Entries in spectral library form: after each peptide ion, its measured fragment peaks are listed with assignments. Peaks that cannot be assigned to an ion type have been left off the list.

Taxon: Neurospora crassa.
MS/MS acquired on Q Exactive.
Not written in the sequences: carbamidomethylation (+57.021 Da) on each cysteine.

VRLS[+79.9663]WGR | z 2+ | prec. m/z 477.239
112.0872	98 imm. R-NH3
158.0926	138 y(1)-NH3
175.1192	296 y(1)
215.1147	40 y(2)-NH3
239.1507	175 b(2)-NH3
256.1774	70 b(2)
418.2195	44 y(3)
428.2519	999 prec-H3PO4²⁺
487.2400	48 y(4)-H3PO4
600.3259	169 y(5)-H3PO4
681.3802	54 b(6)-H3PO4
Reliability: almost certain, 99%